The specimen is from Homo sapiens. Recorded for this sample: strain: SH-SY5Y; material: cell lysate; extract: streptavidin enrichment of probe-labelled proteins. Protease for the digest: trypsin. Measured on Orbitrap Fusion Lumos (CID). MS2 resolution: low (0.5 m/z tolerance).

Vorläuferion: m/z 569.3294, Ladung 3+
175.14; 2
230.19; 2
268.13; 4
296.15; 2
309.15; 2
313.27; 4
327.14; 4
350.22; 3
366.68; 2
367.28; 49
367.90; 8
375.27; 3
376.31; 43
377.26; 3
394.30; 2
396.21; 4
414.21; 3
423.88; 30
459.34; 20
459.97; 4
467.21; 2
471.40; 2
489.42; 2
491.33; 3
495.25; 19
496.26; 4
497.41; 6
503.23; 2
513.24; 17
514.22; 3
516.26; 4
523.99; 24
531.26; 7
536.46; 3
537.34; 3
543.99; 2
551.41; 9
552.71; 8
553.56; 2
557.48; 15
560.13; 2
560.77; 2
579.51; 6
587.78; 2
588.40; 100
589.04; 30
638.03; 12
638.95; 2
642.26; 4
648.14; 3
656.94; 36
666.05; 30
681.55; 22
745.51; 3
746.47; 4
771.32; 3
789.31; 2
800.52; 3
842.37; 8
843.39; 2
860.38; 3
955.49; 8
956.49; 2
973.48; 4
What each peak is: y(6)^2 at 588.40, y(2)^2 at 367.28, y(1) at 376.31, b(10)-H2O^2 at 656.94, y(3)^2 at 423.88, b(10)^2 at 666.05, y(5)^2 at 523.99, y(8)^2 at 681.55, y(4)^2 at 459.34, b(5)-H2O at 513.24, y(7)^2 at 638.03, b(8)-H2O at 842.37, b(5) at 531.26, b(6)-H2O at 642.26, b(9) at 973.48, b(3)-H2O at 327.14, b(8) at 860.38, y(1) M+1 at 377.26, y(9)^2 at 745.51, b(7)-H2O at 771.32, b(4)-H2O at 414.21, b(8)-H2O M+1 at 843.39, b(7) at 789.31
ID: ESQSVEEALK[+229.1629]K[+229.1629], 99%
Formula: C68[13C]8H130N16[15N]2O25; Calculated mass: 1704.9664 Da; Precursor error: +0.0 ppm; Explained intensity: 69%; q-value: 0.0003; From protein: GMP synthase [glutamine-hydrolyzing] (GMPS, P49915); Residues: 279-289; Order not shown by the fragments: E1-S2